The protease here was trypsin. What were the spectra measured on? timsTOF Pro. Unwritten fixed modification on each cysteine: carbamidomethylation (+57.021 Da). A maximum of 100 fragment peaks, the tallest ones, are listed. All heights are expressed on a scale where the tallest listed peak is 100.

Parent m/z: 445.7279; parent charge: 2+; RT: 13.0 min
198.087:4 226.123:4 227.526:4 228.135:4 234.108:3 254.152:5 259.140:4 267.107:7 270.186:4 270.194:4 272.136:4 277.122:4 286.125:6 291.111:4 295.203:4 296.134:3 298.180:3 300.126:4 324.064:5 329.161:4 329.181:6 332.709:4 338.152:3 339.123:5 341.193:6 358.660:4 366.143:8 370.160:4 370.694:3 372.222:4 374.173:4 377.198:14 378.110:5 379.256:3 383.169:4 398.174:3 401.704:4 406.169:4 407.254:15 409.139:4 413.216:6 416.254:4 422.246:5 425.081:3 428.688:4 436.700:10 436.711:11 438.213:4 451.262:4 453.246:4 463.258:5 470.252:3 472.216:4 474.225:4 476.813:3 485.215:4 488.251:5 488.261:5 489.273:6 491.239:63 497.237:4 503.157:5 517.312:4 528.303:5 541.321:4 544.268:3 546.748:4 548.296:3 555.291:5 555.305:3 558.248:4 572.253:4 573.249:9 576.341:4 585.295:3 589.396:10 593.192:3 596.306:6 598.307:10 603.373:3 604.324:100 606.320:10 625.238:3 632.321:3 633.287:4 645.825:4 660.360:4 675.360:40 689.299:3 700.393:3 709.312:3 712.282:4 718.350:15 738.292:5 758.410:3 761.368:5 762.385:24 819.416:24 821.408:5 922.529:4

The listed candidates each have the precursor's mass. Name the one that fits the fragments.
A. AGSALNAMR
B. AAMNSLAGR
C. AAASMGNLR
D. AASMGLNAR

A, i.e. AGSALNAMR. Compare the matched b and y ions: 7 for A, 2 for B, 1 for C and 1 for D.

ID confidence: firm, 99%
Peak labels:
- 377.198: y3
- 491.239: y4
- 604.324: y5
- 675.360: y6
- 762.385: y7
- 819.416: y8
- 585.295: b7
- 401.704: y8-NH3^2+
- 198.087: b3-H2O
- 497.237: b6-NH3
- 329.181: internal-GSAL